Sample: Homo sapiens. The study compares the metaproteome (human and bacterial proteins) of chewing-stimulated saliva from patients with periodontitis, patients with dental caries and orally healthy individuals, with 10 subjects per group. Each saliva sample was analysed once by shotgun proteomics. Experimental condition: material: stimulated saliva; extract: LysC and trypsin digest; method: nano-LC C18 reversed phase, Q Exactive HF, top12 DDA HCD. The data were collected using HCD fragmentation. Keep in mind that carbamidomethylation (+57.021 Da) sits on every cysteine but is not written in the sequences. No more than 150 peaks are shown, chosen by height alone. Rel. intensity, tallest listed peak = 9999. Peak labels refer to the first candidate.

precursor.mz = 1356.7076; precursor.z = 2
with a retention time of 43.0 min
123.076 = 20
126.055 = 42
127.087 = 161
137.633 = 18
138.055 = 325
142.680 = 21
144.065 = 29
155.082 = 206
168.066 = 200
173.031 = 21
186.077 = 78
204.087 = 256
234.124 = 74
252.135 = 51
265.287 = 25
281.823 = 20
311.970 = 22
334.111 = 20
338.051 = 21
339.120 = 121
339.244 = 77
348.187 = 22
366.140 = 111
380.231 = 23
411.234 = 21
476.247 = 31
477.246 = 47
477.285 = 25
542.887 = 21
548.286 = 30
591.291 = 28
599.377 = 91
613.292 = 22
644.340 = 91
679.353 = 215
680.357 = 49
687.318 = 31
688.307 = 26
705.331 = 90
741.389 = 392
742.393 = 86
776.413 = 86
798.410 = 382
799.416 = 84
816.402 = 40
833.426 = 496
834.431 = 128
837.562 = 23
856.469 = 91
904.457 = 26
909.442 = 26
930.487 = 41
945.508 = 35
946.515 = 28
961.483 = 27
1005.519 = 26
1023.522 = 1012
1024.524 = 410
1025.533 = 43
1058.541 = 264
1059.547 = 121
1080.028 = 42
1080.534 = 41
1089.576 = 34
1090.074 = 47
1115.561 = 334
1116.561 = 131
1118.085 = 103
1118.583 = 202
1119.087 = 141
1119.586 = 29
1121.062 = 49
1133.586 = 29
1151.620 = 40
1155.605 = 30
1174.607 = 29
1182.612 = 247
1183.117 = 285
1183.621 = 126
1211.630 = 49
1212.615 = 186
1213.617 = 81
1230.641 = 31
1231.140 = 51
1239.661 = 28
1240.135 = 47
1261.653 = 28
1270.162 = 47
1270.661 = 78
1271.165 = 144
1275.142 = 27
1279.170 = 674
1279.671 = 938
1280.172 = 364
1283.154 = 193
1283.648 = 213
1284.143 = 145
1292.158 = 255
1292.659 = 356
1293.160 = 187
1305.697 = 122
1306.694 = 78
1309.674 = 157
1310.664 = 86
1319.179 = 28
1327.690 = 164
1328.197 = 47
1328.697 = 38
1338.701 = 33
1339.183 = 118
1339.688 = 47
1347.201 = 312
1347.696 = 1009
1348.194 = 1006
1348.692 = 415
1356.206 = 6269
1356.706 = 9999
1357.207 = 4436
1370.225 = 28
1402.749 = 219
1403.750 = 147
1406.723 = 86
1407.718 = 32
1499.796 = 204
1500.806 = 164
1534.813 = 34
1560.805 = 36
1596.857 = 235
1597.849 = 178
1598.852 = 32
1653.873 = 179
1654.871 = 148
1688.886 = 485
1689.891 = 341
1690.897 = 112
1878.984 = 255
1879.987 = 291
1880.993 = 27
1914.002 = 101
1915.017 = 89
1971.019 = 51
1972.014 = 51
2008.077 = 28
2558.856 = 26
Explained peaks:
ion	m/z
y4	348.187
y5 +Q	476.247
y7 +PA	644.340
y8 +P	741.389
y9 +G	798.410
y11 +PQ	1023.522
y12 +K	1151.620
y14 +PG	1305.697
y15 +P	1402.749
y16 +P	1499.796
y17 +P	1596.857
y18 +G	1653.873
y20 +PQ	1878.984
y23^2+ +GNK	1089.576
y24^2+ +G	1118.085
y26^2+ +PQ	1230.641
y27^2+ +P	1279.170
y28^2+ +P	1327.690
b2 +GP	155.082
b3 +P	252.135
b5 +PQ	477.246
b7 +GG	591.291
b8 +N	705.331
b9 +K	833.426
b10 +P	930.487
b11 +Q	1058.541
b12 +G	1115.561
b13 +P	1212.615
b14 +P	1309.674
b15 +P	1406.723
b17 +PG	1560.805
b18 +K	1688.886
b20 +PQ	1914.002
b21 +G	1971.019
b24^2+ +PPA	1118.583
b25^2+ +Q	1182.612
b28^2+ +GGS	1283.154
y10-NH3	909.442
y11-H2O	1005.519
y27-H2O^2+	1270.162
y28-NH3^2+	1319.179
b3-H2O	234.124
b8-H2O	687.318
b8-NH3	688.307
b9-NH3	816.402
a2	127.087
precursor-H2O^2+	1347.201
precursor-NH3^2+	1347.696
precursor^2+	1356.206
internal PPGK	380.231
internal KPQG	411.234
internal PPPGK	477.285
internal PQGPPA	548.286
y8 isotope	742.393
y9 isotope	799.416
b9 isotope	834.431
y11 isotope	1024.524
y11 2nd isotope	1025.533
b11 isotope	1059.547
y23^2+ isotope	1090.074
b12 isotope	1116.561
b24^2+ isotope	1119.087
b24^2+ 2nd isotope	1119.586
b25^2+ isotope	1183.117
b25^2+ 2nd isotope	1183.621
b13 isotope	1213.617
y26^2+ isotope	1231.140
y27-H2O^2+ isotope	1270.661
y27-H2O^2+ 2nd isotope	1271.165
y27^2+ isotope	1279.671
y27^2+ 2nd isotope	1280.172
b28^2+ isotope	1283.648
b28^2+ 2nd isotope	1284.143
y14 isotope	1306.694
y28^2+ isotope	1328.197
y28^2+ 2nd isotope	1328.697
precursor-NH3^2+ isotope	1348.194
precursor-NH3^2+ 2nd isotope	1348.692
precursor^2+ isotope	1356.706
precursor^2+ 2nd isotope	1357.207
y15 isotope	1403.750
b15 isotope	1407.718
y16 isotope	1500.806
y17 isotope	1597.849
y17 2nd isotope	1598.852
y18 isotope	1654.871
b18 isotope	1689.891
b18 2nd isotope	1690.897
y20 isotope	1879.987
y20 2nd isotope	1880.993
b20 isotope	1915.017
b21 isotope	1972.014
Best match: GPPPQGGNKPQGPPPPGKPQGPPAQGGSK picked at isotope +1
Confidence: 0.90
Other candidates: none close
Mods: none
Molecular formula: C119H187N37O36
Share of listed intensity explained: 91%
Bond coverage: 22 of 28
Organism: Homo sapiens
Neutral mass: 2711.401 Da (M+1 peak)
Order taken from the database: P4-Q5, P16-G17, P19-Q20, P23-A24, G26-S28